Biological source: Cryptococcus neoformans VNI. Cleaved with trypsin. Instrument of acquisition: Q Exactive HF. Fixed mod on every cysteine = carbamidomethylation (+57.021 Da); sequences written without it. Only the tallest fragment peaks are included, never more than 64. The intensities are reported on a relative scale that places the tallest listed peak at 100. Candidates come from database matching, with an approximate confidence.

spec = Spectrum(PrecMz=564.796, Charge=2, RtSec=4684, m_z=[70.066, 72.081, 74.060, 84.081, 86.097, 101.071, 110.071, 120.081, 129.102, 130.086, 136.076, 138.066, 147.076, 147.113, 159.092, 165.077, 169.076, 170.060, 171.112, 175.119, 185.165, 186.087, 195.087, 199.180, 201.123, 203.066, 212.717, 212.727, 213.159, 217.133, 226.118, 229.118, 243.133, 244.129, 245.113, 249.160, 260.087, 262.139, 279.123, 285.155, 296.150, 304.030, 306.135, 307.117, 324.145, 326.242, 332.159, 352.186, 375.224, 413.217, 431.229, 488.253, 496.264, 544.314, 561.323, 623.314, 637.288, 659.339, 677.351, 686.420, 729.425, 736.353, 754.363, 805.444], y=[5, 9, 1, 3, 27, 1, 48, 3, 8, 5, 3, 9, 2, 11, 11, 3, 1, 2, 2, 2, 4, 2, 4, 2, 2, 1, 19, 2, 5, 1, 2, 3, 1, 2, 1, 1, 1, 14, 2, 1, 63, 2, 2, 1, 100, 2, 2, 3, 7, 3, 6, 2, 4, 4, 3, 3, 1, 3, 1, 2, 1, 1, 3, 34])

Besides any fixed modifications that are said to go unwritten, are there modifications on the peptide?
No, none.

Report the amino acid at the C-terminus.
Residue: lysine (K).

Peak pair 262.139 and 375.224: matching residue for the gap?
The two peaks differ by 113.085; this matches leucine or isoleucine (L/I), residue mass 113.084.

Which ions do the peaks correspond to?
147.113 = y1, 262.139 = y2, 375.224 = y3, 561.323 = y5, 805.444 = y7, 496.264 = y8++, 324.145 = b2, 754.363 = b6, 129.102 = y1-H2O, 130.086 = y1-NH3, 244.129 = y2-H2O, 245.113 = y2-NH3, 306.135 = b2-H2O, 637.288 = b5-H2O, 736.353 = b6-H2O, 296.150 = a2, 185.165 = int. VI-CO, 201.123 = int. ID-CO, 213.159 = int. VI, 229.118 = int. ID, 332.159 = int. PFS, 431.229 = int. PFSV, 544.314 = int. PFSVI, 659.339 = int. PFSVID, 70.066 = imm P, 72.081 = imm V, 84.081 = imm K-NH3, 86.097 = imm L/I, 110.071 = imm H, 120.081 = imm F, 159.092 = imm W

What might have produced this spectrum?
HWPFSVIDK
Match probability: 99%

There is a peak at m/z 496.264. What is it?
The ion y8++ gives the peak at m/z 496.264; it corresponds to the last 8 residues (WPFSVIDK), charge 2+.

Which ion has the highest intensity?
m/z 324.145 represents b2, namely the first 2 residues (HW), charge 1+.

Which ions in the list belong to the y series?
y1, y2, y3, y5, y7 and y8.

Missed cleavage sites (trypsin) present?
No missed cleavages.